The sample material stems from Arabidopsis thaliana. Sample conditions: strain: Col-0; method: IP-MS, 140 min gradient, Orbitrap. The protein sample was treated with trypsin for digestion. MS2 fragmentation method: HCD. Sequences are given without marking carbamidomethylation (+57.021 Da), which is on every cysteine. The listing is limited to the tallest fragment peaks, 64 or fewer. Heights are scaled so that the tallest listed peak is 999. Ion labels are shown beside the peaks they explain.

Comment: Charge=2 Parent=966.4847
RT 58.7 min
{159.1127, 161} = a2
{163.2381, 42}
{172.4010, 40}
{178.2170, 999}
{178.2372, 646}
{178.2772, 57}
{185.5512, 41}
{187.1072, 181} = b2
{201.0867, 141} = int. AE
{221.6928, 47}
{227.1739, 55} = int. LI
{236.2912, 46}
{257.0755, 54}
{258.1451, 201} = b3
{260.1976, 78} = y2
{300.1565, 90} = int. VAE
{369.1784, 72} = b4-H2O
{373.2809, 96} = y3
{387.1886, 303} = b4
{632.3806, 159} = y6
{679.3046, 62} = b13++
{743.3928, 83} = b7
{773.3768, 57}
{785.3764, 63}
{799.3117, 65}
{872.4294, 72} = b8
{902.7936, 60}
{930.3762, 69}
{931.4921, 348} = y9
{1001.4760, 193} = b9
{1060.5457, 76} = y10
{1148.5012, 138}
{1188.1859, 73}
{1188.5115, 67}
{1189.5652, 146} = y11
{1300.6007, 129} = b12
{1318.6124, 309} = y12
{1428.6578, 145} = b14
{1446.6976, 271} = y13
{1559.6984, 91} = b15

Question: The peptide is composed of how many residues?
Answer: The peptide has 18 residues.

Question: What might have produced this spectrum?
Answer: SVAEVKEEEPSDGAMLIK
Match probability: 99%